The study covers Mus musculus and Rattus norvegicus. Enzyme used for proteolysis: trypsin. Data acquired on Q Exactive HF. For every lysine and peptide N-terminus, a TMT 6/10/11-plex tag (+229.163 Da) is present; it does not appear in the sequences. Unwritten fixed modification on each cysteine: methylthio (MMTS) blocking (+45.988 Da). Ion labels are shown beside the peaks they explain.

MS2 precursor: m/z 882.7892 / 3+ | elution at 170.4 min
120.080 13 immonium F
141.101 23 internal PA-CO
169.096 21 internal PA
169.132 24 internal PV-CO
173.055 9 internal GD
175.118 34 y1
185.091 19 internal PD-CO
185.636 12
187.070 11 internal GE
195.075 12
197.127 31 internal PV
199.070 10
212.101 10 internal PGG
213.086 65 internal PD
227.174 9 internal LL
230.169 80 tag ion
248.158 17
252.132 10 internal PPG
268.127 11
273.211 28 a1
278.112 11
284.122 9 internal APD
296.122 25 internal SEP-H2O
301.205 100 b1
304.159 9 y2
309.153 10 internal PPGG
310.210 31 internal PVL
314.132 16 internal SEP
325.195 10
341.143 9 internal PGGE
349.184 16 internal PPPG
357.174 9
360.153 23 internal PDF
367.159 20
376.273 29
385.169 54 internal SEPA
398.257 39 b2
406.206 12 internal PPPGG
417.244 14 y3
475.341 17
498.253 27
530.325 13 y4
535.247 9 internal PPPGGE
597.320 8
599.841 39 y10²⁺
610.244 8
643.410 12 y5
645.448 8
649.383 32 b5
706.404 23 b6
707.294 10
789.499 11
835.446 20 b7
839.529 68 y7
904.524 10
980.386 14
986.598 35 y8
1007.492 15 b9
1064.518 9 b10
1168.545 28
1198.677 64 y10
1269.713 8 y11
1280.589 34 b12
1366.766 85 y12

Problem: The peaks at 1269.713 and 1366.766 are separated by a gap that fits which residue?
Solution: The gap is 97.053, which matches proline (P), residue mass 97.053.

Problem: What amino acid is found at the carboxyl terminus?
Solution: Arginine [R].

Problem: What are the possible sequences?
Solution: APPPGGEGDGSEPAPDFPVLLLER [99%]

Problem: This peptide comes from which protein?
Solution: Phosphatidylinositol 3-kinase regulatory subunit beta (Pik3r2, Q63788, Rattus norvegicus), residues 257 to 280.